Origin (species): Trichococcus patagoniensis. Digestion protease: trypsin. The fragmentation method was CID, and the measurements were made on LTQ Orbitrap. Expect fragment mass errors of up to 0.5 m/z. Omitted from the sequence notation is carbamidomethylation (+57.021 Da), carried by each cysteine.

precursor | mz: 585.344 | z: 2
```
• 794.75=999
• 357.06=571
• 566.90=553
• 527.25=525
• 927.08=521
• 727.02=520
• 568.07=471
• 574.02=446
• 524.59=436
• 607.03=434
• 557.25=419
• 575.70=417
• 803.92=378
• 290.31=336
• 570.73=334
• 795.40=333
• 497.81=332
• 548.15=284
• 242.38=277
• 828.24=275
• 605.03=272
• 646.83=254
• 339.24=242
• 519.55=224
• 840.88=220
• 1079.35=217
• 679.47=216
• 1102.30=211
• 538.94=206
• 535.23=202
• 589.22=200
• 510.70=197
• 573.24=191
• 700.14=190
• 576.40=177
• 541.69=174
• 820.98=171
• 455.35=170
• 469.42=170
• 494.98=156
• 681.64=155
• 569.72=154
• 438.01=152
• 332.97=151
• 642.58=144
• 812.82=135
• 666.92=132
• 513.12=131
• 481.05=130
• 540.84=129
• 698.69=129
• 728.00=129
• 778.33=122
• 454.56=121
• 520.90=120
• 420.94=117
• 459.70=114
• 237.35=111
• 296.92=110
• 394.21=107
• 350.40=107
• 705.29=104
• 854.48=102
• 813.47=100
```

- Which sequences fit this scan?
  ELAESLGIPLK
Match probability: 0.98

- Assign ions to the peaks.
  357.06 y3, 527.25 y5, 927.08 y9, 727.02 y7, 700.14 b7, 576.40 p-H2O 2+, 728.00 y7 iso1

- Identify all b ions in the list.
  b7.

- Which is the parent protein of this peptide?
  Ribose-5-phosphate isomerase A (rpiA, A0A2T5IMT2), residues 58 to 68.

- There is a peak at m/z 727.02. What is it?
  You are looking at y7 at m/z 727.02, which corresponds to the last 7 residues (SLGIPLK), charge 1+.

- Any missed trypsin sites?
  None.